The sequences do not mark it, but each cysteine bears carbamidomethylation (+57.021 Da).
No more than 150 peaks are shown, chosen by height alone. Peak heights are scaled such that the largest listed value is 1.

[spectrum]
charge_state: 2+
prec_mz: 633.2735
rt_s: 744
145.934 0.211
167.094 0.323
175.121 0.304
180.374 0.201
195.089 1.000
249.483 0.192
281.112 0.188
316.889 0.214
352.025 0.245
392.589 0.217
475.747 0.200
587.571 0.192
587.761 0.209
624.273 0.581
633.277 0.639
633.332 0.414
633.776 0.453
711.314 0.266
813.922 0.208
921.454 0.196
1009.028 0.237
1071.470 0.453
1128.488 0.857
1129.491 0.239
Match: HGTCVSSTTCR
Chance of being right: 0.99
Modified residues: only the fixed ones
Molecular formula: C47H80N18O19S2
Explained intensity: 62%
Backbone bonds with an ion: 5 of 10
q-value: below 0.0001
Order taken from the database: T3-V5, S7-C10
Peaks accounted for:
167.094 a2
175.121 y1
195.089 b2
624.273 y5
633.277 precursor^2+
633.776 precursor^2+ isotope
711.314 y6
1071.470 y9
1128.488 y10
1129.491 y10 isotope

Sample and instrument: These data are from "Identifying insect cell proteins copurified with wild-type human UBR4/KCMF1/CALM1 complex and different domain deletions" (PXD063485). The origin of the sample is Trichoplusia ni. Recorded for this sample: strain: High Five cells; material: purified recombinant human UBR4/KCMF1/CALM1 complex with copurified insect proteins; extract: HisTrap affinity and size-exclusion purification. Proteins were proteolysed with trypsin. The mass spectrometer used was Orbitrap Exploris 480, with HCD as the fragmentation method.